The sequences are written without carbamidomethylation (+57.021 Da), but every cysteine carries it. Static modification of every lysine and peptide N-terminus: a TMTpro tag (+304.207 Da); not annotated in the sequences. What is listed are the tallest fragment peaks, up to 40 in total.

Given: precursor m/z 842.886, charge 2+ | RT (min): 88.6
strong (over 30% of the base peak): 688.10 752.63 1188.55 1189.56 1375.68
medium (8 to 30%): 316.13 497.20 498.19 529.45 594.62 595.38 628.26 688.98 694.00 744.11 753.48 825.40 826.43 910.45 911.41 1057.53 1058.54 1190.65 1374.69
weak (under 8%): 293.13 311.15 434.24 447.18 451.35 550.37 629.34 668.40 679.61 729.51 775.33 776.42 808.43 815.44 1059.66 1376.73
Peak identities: [(311.15, "y2 +EY"), (497.20, "y3 +W"), (628.26, "y4 +M"), (775.33, "y5 +F"), (434.24, "b1 +E"), (668.40, "b3 +YA"), (910.45, "b5 +NQ"), (1057.53, "b6 +F"), (1188.55, "b7 +M"), (1374.69, "b8 +W"), (293.13, "y2-H2O"), (498.19, "y3 isotope"), (911.41, "b5 isotope"), (1189.56, "b7 isotope")]
Best match: EYANQFMWEY [0.99]
Formula: C73[13C]7H106N14[15N]2O22S
Protein: Vitamin D-binding protein (GC, P02774)
Residues: 154-163
Precursor neutral mass: 1683.757 Da
Termini: one end was not made by the enzyme

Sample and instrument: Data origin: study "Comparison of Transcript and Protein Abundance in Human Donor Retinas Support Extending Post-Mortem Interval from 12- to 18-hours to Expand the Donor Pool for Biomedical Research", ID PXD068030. Sample: Homo sapiens. Sample conditions: material: retina (macular punch inferior to fovea); mixed in multiplex: post-mortem interval 12 h and 18 h, 7 donors; fraction: high pH fraction 23% acetonitrile. Protease for the digest: trypsin. MS2 spectra: CID, acquired on Orbitrap Eclipse. Low-resolution MS/MS; allow 0.5 m/z on fragment masses.